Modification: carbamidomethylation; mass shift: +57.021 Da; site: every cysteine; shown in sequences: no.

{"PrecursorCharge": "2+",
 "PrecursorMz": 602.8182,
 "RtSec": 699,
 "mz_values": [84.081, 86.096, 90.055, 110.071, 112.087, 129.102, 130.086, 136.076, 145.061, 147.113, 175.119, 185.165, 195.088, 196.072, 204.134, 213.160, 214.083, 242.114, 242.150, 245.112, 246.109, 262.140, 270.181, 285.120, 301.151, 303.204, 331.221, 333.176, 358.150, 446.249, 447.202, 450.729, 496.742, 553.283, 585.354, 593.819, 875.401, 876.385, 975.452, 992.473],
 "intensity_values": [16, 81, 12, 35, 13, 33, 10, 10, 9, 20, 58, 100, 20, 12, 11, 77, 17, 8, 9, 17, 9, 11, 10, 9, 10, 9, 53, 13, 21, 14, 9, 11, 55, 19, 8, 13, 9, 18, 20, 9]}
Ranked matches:
#1 VIVGSSTDDRR - secure
Elemental formula: C48H85N17O19; Calculated mass: 1203.6208 Da; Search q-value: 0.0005; Neutral mass: 1203.622 Da; Residues whose order the peaks leave open: G4-D8
Annotation:
- y1, 175.119
- y2, 331.221
- y3, 446.249
- y8²⁺, 447.202
- y9, 992.473
- y9²⁺, 496.742
- y10²⁺, 553.283
- b2, 213.160
- y8-H2O, 875.401
- y8-NH3, 876.385
- y9-NH3, 975.452
- a2, 185.165
- precursor-H2O²⁺, 593.819
- int GS, 145.061
- int IVG, 270.181
- imm L/I, 86.096
- imm R-NH3, 112.087

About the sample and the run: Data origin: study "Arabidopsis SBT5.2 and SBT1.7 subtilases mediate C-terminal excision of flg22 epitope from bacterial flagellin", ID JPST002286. Conditions of this sample: organism: Arabidopsis thaliana; strain: Columbia; material: leaf apoplastic fluid; genotype: wild type; extract: Lys-C/trypsin digest. Digestion of the proteins employed trypsin. The mass spectrometer used was Q Exactive, with HCD as the fragmentation method.